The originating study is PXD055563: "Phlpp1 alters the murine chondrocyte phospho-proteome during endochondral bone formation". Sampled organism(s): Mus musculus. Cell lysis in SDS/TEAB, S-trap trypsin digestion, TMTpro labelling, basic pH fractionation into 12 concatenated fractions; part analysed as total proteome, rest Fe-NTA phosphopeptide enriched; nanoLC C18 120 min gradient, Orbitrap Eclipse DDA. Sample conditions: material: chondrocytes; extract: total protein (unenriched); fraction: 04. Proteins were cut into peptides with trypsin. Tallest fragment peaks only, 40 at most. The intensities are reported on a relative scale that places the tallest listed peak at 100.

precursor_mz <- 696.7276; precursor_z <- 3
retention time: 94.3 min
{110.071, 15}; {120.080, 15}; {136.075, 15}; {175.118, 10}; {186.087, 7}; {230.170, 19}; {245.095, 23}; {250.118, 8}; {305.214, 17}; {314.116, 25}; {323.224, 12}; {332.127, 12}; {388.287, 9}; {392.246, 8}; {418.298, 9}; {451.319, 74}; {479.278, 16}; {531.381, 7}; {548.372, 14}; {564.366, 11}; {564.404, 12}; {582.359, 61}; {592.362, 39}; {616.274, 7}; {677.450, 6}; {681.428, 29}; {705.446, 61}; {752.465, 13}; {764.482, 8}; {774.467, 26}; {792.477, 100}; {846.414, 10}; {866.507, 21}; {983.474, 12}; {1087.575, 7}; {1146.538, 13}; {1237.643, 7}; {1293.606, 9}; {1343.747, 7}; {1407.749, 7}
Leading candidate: [+304.2071]-SSLLSPM[+15.9949]SVNAVMK[+304.2071]
Reliability: 0.80
Could also be: [+304.2071]-SSLLSP[+15.9949]MSVNAVMK[+304.2071], probability 0.20
These differ only in where the modification sits.
Taxon: Mus musculus | Observed mass: 2087.161 Da
Matched peaks, assuming the first:
ion	m/z
b5	792.477
y1	451.319
y2	582.359
b4	705.446
b3	592.362
y3	681.428
b5-H2O	774.467
int SPM[+15.9949]-H2O	314.116
int PM[+15.9949]	245.095
y5	866.507
intact tag	305.214
b2	479.278
y4	752.465
int SPM[+15.9949]	332.127
a3	564.366
b1	392.246
a5	764.482
int PM[+15.9949]SVNA	616.274
b11	1407.749
b11-CH4SO	1343.747
int NA	186.087
a4	677.450